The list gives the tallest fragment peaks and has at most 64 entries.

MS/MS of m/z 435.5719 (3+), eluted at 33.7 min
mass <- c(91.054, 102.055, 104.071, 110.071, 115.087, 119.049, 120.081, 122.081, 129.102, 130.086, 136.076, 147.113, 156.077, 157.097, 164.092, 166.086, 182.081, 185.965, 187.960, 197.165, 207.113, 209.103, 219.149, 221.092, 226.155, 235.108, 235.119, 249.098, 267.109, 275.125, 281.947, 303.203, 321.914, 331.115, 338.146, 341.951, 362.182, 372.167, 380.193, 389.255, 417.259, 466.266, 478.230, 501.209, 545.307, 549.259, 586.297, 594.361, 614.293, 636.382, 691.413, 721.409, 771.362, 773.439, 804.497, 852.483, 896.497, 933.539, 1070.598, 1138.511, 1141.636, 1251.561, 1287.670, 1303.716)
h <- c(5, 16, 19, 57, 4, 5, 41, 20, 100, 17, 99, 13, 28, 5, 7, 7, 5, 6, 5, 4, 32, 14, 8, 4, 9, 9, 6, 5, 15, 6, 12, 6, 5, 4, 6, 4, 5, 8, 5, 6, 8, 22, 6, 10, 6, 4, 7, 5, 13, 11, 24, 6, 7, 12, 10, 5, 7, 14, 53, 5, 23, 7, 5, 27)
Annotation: 147.113 y(1) +K; 303.203 y(3) +GV; 466.266 y(4) +Y; 594.361 y(5) +K; 691.413 y(6) +P; 804.497 y(7) +L; 933.539 y(8) +E; 1070.598 y(9) +H; 1141.636 y(10) +A; 235.108 b(2) +YA; 372.167 b(3) +H; 501.209 b(4) +E; 614.293 b(5) +L; 129.102 y(1)-18; 130.086 y(1)-17; 207.113 a(2); 586.297 a(5); 157.097 internal-GV; 209.103 internal-AH; 221.092 internal-YG; 226.155 internal-PK; 249.098 internal-HE-18; 267.109 internal-HE; 338.146 internal-AHE; 362.182 internal-HEL-18; 380.193 internal-HEL; 545.307 internal-PKYGV; 102.055 imm E; 110.071 imm H; 136.076 imm Y
ID: YAHELPKYGVK
Match probability: 0.99
Not ruled out: none
Modifications: none
Elemental formula: C62H93N15O16
Theoretical neutral mass: 1303.6925 Da
Error: +1.1 ppm
Matched intensity: 66%
Backbone bonds with an ion: 9 of 10
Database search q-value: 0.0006
Organism: Homo sapiens
Observed mass: 1303.694 Da
Residues whose order the peaks leave open: G9-V10

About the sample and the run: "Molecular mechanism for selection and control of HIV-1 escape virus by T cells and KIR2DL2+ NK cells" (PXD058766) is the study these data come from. The study covers Homo sapiens and Human immunodeficiency virus 1. Which protease was used? None; the peptides were measured undigested. The peptides were measured on Q Exactive HF.